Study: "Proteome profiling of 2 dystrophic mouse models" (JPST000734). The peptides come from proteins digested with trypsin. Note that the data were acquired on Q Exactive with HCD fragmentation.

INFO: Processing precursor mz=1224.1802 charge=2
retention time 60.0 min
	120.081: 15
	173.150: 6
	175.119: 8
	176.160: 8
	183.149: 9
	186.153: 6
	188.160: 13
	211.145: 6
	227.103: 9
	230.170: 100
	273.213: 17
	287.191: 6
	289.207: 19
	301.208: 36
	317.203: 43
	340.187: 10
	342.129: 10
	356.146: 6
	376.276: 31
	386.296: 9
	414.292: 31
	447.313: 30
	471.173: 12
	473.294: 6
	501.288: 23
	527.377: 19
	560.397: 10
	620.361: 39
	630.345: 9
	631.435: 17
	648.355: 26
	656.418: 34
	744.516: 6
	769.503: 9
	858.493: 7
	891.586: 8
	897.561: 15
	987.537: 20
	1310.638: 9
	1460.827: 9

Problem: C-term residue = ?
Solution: K, that is, lysine.

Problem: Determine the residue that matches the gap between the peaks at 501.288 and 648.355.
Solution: The gap equals 147.067 and corresponds to phenylalanine (F), which has a residue mass of 147.068.

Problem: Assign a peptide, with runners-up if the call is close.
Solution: [+229.1629]-SPSFPLEPEDEVFLAIAK[+229.1629]
Match confidence: 99%
Alternatives: none in contention

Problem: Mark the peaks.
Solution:
376.276 y1
447.313 y2
560.397 y3
631.435 y4
744.516 y5
891.586 y6
1460.827 y11
317.203 b1
501.288 b3
648.355 b4
858.493 b6
987.537 b7
630.345 b4-H2O
1310.638 b10-H2O
289.207 a1
473.294 a3
620.361 a4
183.149 internal-PL-CO
211.145 internal-PL
227.103 internal-EP
340.187 internal-PLE
342.129 internal-PED
356.146 internal-EPE
471.173 internal-EPED
120.081 F immonium
230.170 whole tag